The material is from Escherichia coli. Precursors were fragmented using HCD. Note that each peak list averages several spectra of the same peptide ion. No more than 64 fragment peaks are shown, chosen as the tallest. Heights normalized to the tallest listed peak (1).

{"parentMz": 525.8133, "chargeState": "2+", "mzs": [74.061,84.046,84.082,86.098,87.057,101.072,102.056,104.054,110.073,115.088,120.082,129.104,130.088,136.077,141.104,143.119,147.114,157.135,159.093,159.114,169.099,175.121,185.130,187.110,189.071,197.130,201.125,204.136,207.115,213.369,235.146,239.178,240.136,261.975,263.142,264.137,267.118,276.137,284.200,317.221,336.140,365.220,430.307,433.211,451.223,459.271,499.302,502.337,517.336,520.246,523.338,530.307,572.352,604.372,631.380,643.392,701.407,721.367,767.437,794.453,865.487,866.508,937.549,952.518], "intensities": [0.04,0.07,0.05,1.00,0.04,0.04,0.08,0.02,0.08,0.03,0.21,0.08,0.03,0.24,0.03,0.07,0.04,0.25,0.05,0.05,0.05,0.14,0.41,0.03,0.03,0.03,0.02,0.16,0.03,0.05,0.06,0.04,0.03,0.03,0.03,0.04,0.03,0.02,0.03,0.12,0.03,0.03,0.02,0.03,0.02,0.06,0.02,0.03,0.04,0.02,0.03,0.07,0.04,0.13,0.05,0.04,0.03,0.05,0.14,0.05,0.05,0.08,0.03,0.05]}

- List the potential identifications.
  1) IAVYSSIIGK: firm, 99%

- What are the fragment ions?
  immonium K-NH3 (84.082); immonium L/I (86.098); y1-H2O (129.104); y1-NH3 (130.088); immonium Y (136.077); y1 (147.114); a2 (157.135); b2 (185.130); y2-NH3 (187.110); internal-SI (201.125); y2 (204.136); internal-VY-CO (235.146); internal-VY (263.142); b3 (284.200); y3 (317.221); y4 (430.307); internal-YSSI (451.223); y5 (517.336); y6 (604.372); y7 (767.437); y8 (866.508); y9 (937.549)

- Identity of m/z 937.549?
  It is y9 at m/z 937.549: the last 9 residues (AVYSSIIGK), charge 1+.

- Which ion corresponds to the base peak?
  m/z: 86.098 | Ion: immonium L/I | Description: the immonium ion of leucine or isoleucine

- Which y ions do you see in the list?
  y1, y2, y3, y4, y5, y6, y7, y8 and y9.